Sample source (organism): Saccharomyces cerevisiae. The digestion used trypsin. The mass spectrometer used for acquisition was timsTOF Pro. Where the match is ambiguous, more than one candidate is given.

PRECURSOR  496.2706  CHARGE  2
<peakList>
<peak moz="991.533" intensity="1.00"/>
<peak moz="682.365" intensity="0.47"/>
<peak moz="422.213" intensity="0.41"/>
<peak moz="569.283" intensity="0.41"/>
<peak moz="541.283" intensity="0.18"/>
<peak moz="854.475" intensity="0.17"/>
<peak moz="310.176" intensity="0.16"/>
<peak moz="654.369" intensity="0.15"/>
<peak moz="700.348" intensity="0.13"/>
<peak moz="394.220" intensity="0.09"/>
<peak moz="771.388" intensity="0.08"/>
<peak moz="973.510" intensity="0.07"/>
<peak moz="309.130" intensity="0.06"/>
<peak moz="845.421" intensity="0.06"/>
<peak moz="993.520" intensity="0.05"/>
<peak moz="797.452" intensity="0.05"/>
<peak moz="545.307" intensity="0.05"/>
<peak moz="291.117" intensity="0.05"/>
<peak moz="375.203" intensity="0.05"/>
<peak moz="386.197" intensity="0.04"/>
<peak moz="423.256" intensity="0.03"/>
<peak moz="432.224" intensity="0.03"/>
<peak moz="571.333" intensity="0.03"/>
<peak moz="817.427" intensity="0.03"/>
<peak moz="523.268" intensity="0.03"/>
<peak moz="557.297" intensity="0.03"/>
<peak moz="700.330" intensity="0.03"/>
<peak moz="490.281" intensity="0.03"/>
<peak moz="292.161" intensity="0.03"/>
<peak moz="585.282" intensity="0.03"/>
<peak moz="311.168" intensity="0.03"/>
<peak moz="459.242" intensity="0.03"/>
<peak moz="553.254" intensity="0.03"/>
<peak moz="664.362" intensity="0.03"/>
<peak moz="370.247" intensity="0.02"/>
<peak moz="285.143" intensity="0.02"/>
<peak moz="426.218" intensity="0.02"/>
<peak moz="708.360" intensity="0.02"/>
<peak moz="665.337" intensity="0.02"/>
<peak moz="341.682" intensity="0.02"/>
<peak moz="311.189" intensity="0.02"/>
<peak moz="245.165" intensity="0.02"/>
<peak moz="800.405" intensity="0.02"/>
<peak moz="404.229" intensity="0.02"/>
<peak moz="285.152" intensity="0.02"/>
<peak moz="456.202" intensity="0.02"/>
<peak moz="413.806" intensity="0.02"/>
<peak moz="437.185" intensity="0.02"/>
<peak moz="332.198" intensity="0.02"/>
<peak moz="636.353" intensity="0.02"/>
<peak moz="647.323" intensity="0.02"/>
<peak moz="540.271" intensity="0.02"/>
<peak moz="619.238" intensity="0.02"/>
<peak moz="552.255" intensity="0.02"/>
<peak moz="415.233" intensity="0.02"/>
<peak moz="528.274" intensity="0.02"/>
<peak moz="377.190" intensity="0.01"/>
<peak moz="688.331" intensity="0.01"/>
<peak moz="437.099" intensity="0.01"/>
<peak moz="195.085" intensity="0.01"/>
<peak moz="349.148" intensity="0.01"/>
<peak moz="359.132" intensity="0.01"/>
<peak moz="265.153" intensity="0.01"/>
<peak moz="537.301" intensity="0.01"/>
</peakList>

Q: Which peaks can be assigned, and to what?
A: 195.085 [b2], 285.143 [b5^2], 285.152 [internal GNL], 291.117 [b3-18], 309.130 [b3], 310.176 [y2], 341.682 [b6^2], 375.203 [internal NLF], 394.220 [a4], 422.213 [b4], 423.256 [y3], 432.224 [internal GNLF], 537.301 [internal LFLY], 541.283 [a5], 552.255 [b5-17], 569.283 [b5], 654.369 [a6], 664.362 [b6-18], 665.337 [b6-17], 682.365 [b6], 797.452 [y6], 817.427 [a7], 845.421 [b7], 854.475 [y7], 991.533 [precursor]

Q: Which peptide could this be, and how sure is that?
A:
#1 HGNLFLYK: confident

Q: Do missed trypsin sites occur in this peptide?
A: None present.

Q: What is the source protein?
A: Nucleus-vacuole junction protein 2 (NVJ2, Q06833), residues 138 to 145.

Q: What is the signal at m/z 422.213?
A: You are looking at b4 at m/z 422.213, which corresponds to the first 4 residues (HGNL), charge 1+.

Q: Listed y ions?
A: y2, y3, y6 and y7.